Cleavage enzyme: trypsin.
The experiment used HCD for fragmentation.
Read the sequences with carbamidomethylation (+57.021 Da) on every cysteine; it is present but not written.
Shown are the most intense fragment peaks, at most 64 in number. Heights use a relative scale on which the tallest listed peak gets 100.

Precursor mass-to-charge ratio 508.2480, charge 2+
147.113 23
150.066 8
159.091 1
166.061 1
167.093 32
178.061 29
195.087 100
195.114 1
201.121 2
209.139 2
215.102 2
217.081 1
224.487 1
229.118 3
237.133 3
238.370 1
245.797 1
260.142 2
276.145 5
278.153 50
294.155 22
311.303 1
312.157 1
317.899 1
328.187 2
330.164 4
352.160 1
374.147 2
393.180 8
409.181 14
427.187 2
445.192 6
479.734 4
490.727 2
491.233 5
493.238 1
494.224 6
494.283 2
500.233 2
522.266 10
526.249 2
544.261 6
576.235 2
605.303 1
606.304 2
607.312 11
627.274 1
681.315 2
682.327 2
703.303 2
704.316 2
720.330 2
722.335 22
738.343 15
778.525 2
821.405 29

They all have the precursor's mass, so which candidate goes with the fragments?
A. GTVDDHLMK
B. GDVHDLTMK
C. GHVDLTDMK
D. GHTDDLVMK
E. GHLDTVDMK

Chosen: C (GHVDLTDMK).

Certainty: almost certain
Ions assigned: 147.113 y(1)+; 278.153 y(2)+; 393.180 y(3)+; 494.224 y(4)+; 607.312 y(5)+; 722.335 y(6)+; 821.405 y(7)+; 479.734 y(8)++; 195.087 b(2)+; 294.155 b(3)+; 409.181 b(4)+; 522.266 b(5)+; 312.157 b(6)++; 738.343 b(7)+; 260.142 y(2)-H2O+; 276.145 b(3)-H2O+; 605.303 b(6)-H2O+; 720.330 b(7)-H2O+; 167.093 a(2)+; 201.121 DL-CO internal; 209.139 HV-CO internal; 215.102 VD internal; 217.081 TD internal; 229.118 DL internal; 237.133 HV internal; 328.187 VDL internal; 330.164 DLT internal; 352.160 HVD internal; 445.192 DLTD internal